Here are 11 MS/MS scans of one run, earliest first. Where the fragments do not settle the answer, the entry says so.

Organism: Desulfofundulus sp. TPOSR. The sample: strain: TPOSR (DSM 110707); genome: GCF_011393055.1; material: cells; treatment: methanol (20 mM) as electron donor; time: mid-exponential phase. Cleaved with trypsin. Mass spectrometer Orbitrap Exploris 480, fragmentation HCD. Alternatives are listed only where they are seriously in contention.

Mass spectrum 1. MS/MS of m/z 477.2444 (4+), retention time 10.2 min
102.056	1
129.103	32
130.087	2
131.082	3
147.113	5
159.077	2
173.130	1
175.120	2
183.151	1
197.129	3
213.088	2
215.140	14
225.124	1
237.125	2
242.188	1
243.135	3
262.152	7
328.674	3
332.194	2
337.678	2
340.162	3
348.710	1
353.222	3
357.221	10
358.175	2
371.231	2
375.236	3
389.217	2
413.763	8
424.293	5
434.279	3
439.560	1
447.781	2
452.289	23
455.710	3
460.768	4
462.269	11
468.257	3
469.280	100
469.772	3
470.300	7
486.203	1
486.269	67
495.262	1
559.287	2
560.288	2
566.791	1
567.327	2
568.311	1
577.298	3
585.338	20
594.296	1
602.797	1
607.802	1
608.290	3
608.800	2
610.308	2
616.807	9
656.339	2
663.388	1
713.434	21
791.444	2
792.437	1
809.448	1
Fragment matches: 175.120 y1 +R, 262.152 y2 +S, 375.236 y3 +I, 462.269 y4 +S, 577.298 y5 +D, 337.678 y6++ +P, 159.077 b2 +SA, 495.262 b9++, 616.807 b11++ +EN, 559.287 y5-H2O, 656.339 y6-H2O, 328.674 y6-H2O++, 607.802 b11-H2O++, 608.290 b11-NH3++, 131.082 a2, 102.056 imm E
Candidates:
- SAESHKHVLENPDSISR, good, 90%
Modified residues: none; Share of listed intensity explained: 13%

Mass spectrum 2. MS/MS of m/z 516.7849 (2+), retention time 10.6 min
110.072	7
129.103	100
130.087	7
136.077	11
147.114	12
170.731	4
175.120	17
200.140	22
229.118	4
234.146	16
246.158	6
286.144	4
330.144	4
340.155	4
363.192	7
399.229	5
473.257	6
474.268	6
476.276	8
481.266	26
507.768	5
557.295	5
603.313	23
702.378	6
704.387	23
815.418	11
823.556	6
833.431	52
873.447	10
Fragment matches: 147.114 y1 +K, 234.146 y2 +S, 363.192 y3 +E, 476.276 y4 +I, 704.387 y6 +LD, 833.431 y7 +E, 481.266 y8++ +K, 200.140 b2 +AK, 557.295 b5 +ELD, 129.103 y1-H2O, 130.087 y1-NH3, 815.418 y7-H2O, 229.118 internal LD
Candidates:
- AKELDIESK, firm, 99%
Modified residues: none; Share of listed intensity explained: 70%

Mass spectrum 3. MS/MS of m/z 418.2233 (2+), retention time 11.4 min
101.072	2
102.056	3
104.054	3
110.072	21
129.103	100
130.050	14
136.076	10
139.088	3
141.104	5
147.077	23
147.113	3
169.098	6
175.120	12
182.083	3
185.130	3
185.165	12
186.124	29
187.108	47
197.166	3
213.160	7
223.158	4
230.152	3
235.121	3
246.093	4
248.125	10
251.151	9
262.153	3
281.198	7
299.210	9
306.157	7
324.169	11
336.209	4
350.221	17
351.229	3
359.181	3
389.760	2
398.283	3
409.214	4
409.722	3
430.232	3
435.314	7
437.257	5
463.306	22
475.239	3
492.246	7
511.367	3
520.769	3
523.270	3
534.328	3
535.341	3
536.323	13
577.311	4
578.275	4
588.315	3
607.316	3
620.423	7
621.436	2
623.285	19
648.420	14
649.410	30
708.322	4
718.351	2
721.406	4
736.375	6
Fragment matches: 147.077 y1 +Q, 248.125 y2 +T, 492.246 y4 +ML, 230.152 b2 +TK, 475.239 b4 +NM, 588.315 b5 +L, 130.050 y1-NH3, 359.181 y6-NH3++, 409.214 p-H2O++, 101.072 imm Q, 104.054 imm M
Candidates:
- TKNMLTQ, tentative, 55%

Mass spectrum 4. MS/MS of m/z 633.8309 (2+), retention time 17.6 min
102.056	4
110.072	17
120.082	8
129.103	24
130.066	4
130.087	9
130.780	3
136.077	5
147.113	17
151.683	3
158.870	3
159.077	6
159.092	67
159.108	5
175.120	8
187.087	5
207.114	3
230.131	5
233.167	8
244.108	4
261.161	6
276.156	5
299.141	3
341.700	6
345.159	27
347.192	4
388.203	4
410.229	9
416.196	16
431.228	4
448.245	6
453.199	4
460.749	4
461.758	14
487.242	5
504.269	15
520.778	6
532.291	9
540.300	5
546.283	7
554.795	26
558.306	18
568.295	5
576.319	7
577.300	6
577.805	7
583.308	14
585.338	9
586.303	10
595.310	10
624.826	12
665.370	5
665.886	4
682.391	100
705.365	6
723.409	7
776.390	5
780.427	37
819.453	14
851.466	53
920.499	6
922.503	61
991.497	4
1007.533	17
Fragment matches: 147.113 y1 +K, 276.156 y2 +E, 347.192 y3 +A, 448.245 y4 +T, 595.310 y5 +F, 723.409 y6 +K, 780.427 y7 +G, 851.466 y8 +A, 922.503 y9 +A, 461.758 y9++, 554.795 y10++ +W, 583.308 y11++ +G, 159.077 b2 +TG, 345.159 b3 +W, 416.196 b4 +A, 991.497 b10, 129.103 y1-H2O, 130.087 y1-NH3, 577.300 y5-H2O, 546.283 y10-NH3++, 624.826 p-H2O++, 244.108 internal GW, 102.056 imm E, 120.082 imm F, 159.092 imm W
Candidates:
- TGWAAGKFTAEK, firm, 99%
Modified residues: none; Share of listed intensity explained: 55%

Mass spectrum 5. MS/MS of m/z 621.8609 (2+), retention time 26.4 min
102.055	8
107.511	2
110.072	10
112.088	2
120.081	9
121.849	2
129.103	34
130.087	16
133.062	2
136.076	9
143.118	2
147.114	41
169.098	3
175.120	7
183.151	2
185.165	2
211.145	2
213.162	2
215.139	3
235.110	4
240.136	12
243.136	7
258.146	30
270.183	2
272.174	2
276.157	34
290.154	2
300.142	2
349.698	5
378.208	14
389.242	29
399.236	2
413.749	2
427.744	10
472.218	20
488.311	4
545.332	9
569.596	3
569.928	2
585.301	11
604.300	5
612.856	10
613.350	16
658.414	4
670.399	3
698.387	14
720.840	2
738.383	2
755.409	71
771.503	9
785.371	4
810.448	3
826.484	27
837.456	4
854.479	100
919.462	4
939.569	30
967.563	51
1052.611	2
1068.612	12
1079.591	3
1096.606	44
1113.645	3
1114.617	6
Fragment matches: 147.114 y1 +K, 276.157 y2 +E, 389.242 y3 +I, 488.311 y4 +V, 545.332 y5 +G, 658.414 y6 +L, 771.503 y7 +I, 472.218 b4, 585.301 b5 +I, 698.387 b6 +L, 349.698 b6++, 755.409 b7 +G, 378.208 b7++, 854.479 b8 +V, 427.744 b8++, 967.563 b9 +I, 1096.606 b10 +E, 129.103 y1-H2O, 130.087 y1-NH3, 258.146 y2-H2O, 738.383 b7-NH3, 837.456 b8-NH3, 826.484 a8, 939.569 a9, 1068.612 a10, 612.856 p-H2O++, 613.350 p-NH3++, 185.165 internal VI-CO, 213.162 internal VI, 215.139 internal IE-CO, 243.136 internal IE, 270.183 internal LGV, 102.055 imm E, 112.088 imm R-NH3
Candidates:
- READILGVIEK, firm, 99%
Modified residues: none; Share of listed intensity explained: 85%

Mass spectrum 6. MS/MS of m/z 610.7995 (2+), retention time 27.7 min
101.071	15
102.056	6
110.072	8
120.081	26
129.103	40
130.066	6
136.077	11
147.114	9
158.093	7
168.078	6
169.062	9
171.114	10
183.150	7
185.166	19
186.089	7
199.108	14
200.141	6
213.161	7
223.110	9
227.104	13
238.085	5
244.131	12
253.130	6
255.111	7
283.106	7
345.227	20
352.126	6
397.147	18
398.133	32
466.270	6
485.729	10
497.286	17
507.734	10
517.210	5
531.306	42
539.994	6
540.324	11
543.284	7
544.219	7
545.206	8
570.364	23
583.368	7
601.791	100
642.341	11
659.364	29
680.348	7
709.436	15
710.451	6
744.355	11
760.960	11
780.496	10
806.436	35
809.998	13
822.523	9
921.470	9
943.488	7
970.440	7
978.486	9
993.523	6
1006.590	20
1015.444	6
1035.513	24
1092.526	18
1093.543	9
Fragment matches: 345.227 y3 +RVA, 531.306 y4 +W, 659.364 y5 +Q, 806.436 y6 +F, 921.470 y7 +D, 978.486 y8 +G, 1035.513 y9 +G, 1092.526 y10 +G, 186.089 b2 +QG, 171.114 y2-H2O, 642.341 y5-NH3, 168.078 b2-H2O, 169.062 b2-NH3, 283.106 b4-NH3, 397.147 b5-H2O, 398.133 b5-NH3, 544.219 b6-H2O, 545.206 b6-NH3, 1015.444 b9-NH3, 507.734 b9-H2O++, 101.071 a1, 158.093 a2, 601.791 p-H2O++, 120.081 imm F
Candidates:
- QGGGDFQWRVA, firm, 99%
Modified residues: none; Share of listed intensity explained: 53%

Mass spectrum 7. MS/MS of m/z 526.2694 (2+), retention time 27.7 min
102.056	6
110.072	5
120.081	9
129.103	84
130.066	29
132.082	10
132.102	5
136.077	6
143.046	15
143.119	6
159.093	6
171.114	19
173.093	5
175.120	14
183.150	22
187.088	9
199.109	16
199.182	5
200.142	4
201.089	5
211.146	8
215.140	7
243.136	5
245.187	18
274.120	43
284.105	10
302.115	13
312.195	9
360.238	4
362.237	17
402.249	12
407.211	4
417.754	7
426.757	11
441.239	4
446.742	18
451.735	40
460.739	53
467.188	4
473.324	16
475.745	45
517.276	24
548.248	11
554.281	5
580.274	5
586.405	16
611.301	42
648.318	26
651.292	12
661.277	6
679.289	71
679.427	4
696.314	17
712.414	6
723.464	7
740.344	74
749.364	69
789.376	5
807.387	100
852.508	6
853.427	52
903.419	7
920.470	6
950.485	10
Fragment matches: 175.120 y1 +R, 407.211 y3 +MT, 554.281 y4 +F, 611.301 y5 +G, 740.344 y6 +E, 853.427 y7 +L, 950.485 y8 +P, 475.745 y8++, 199.109 b2 +TP, 312.195 b3 +L, 441.239 b4 +E, 171.114 a2, 102.056 imm E, 120.081 imm F
Candidates:
- TPLEGFMTR, firm, 99%
Modified residues: none; Share of listed intensity explained: 26%

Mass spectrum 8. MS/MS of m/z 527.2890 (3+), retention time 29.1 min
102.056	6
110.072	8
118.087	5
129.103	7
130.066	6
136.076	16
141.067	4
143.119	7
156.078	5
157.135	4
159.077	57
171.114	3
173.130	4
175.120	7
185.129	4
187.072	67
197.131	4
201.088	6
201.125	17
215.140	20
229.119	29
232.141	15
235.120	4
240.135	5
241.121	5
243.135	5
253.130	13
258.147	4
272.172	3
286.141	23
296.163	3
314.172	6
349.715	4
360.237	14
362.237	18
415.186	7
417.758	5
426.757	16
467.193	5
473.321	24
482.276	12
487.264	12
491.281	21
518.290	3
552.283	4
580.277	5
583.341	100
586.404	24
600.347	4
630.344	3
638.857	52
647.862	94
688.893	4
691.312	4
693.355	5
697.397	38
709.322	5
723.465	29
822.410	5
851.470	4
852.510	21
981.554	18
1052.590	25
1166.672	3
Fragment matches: 175.120 y1 +R, 232.141 y2 +G, 360.237 y3 +K, 473.321 y4 +L, 586.404 y5 +L, 723.465 y6 +H, 362.237 y6++, 852.510 y7 +E, 426.757 y7++, 981.554 y8 +E, 491.281 y8++, 1052.590 y9 +A, 583.341 y10++ +I, 647.862 y11++ +E, 697.397 y12++ +V, 187.072 b2 +DA, 286.141 b3 +V, 415.186 b4 +E, 482.276 y8-H2O++, 518.290 y9-NH3++, 638.857 y11-H2O++, 159.077 a2, 258.147 a3, 143.119 internal AV-CO, 157.135 internal IA-CO, 171.114 internal AV, 185.129 internal IA, 201.088 internal AE, 201.125 internal VE-CO, 215.140 internal EI-CO, 229.119 internal VE, 243.135 internal EI, 296.163 internal EIA-H2O, 314.172 internal EIA, 467.193 internal AEEH, 102.056 imm E, 110.072 imm H
Candidates:
- DAVEIAEEHLLKGR, firm, 99%
Modified residues: none; Share of listed intensity explained: 84%

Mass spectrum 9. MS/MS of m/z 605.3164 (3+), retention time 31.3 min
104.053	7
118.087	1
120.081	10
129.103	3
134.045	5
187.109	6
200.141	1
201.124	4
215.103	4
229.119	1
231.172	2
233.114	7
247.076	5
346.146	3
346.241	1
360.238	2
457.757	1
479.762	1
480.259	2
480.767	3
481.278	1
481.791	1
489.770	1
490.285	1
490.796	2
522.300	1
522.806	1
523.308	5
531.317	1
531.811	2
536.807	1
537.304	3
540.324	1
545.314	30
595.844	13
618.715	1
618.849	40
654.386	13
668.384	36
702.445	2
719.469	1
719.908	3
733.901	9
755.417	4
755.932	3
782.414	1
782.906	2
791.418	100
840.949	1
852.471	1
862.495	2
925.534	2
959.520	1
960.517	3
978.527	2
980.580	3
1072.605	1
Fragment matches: 134.045 y1 +D, 233.114 y2 +V, 719.469 b6, 360.238 b6++, 545.314 b10++, 618.849 b11++ +F, 668.384 b12++ +V, 733.901 b13++ +M, 791.418 b14++ +D, 840.949 b15++ +V, 215.103 y2-H2O, 702.445 b6-NH3, 782.414 b14-H2O++, 782.906 b14-NH3++, 247.076 internal MD, 346.146 internal VMD, 104.053 imm M, 120.081 imm F
Candidates:
- RRPVPIPGSEFVMDVD, good, 90%
Modified residues: none; Share of listed intensity explained: 73%

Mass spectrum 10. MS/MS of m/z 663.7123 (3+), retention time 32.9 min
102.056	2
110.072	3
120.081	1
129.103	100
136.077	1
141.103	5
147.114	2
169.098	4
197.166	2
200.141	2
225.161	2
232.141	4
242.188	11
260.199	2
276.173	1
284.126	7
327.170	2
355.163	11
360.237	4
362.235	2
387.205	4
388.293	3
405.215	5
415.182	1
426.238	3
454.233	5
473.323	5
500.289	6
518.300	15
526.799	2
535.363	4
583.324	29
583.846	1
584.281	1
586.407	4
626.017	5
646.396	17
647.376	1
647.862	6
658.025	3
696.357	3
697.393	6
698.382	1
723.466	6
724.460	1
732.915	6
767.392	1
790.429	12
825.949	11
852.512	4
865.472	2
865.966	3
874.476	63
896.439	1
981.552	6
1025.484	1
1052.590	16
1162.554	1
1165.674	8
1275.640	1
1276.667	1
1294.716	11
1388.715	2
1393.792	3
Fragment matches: 232.141 y2 +GR, 360.237 y3 +K, 473.323 y4 +L, 586.407 y5 +L, 723.466 y6 +H, 362.235 y6++, 852.512 y7 +E, 981.552 y8 +E, 1052.590 y9 +A, 526.799 y9++, 1165.674 y10 +I, 1294.716 y11 +E, 647.862 y11++, 1393.792 y12 +V, 697.393 y12++, 732.915 y13++ +A, 790.429 y14++ +D, 825.949 y15++ +A, 874.476 y16++ +P, 626.017 y17+++ +K, 242.188 b2 +LK, 865.472 y16-H2O++, 865.966 y16-NH3++, 225.161 b2-NH3, 141.103 internal PA-CO, 169.098 internal PA, 284.126 internal PAD, 355.163 internal PADA, 415.182 internal DAVE, 454.233 internal PADAV, 102.056 imm E, 110.072 imm H
Candidates:
- LKPADAVEIAEEHLLKGR, firm, 99%
Modified residues: none; Share of listed intensity explained: 52%

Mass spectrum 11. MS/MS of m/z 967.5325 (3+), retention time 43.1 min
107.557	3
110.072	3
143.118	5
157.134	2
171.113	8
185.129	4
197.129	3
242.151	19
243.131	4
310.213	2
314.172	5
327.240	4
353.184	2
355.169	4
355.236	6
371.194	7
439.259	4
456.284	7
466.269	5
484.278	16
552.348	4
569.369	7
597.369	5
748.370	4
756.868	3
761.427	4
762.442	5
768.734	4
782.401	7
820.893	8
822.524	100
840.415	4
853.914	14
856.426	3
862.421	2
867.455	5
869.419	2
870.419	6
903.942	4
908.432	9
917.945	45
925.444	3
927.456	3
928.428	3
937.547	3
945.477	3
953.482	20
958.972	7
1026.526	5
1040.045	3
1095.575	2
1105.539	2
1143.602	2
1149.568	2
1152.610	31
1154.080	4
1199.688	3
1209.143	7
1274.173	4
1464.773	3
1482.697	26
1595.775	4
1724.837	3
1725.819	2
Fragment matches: 569.369 y6, 822.524 y8 +PR, 937.547 y9 +D, 1199.688 y11 +YV, 171.113 b2 +GL, 242.151 b3 +A, 355.236 b4 +L, 484.278 b5 +E, 597.369 b6 +L, 1040.045 b19++, 1095.575 y20-NH3++, 466.269 b5-H2O, 143.118 a2, 327.240 a4, 456.284 a5, 157.134 internal LA-CO, 185.129 internal LA, 314.172 internal ALE, 110.072 imm H
Candidates:
- GLALELPQESLGLDKHYVDPRPLLVGA, good, 90%
Modified residues: none; Share of listed intensity explained: 41%